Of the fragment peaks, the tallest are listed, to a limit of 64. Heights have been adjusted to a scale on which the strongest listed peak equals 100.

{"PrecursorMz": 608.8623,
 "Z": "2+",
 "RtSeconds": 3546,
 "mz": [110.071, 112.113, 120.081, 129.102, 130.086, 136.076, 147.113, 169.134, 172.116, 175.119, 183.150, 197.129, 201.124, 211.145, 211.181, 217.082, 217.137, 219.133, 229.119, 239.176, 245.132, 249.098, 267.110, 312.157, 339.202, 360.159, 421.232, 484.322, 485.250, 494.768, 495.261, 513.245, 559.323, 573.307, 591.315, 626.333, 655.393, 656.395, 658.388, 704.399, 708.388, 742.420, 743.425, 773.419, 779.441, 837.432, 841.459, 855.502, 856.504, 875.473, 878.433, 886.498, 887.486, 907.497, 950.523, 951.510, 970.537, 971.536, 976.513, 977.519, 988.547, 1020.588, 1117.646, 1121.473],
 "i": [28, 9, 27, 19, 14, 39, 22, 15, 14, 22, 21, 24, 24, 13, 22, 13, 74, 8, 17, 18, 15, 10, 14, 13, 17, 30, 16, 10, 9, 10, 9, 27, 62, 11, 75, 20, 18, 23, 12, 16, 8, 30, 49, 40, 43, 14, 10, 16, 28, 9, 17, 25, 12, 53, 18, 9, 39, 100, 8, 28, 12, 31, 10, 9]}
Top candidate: VPLQGTLLGYR - 90%
Formula: C56H93N15O15
Calculated mass: 1215.6976 Da
Mass error: +10.3 ppm
Matched intensity: 21%
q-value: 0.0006
Source protein: Tyrosine-protein kinase receptor UFO (Axl, Q00993)
Protein positions: 352-362
Protein's organism: Mus musculus
Order not fixed by the main ion series: G5-Y10
What each peak is:
- 136.08: Imm-Y
- 169.13: a2
- 175.12: y1
- 197.13: b2
- 339.20: internal PLQ
- 559.32: y10++
- 779.44: y7
- 907.50: y8
- 1020.59: y9
- 1117.65: y10
Apparently also in the isolation window: MIDLSGNPVLR (2+, m/z 607.83): b2 245.13, b3 360.16, y4 484.32, y6 655.39, y7 742.42, y8 855.50, y9 970.54

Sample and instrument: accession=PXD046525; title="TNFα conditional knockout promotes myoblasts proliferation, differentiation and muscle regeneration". Sample species: Mus musculus. Sample details: material: primary myoblasts; genotype: floxed control (Tnf flox); time: 2 days differentiation; extract: nuclear protein fraction. Peptides were generated by digestion with trypsin. Spectra were acquired by HCD fragmentation; the instrument was Orbitrap Exploris 480.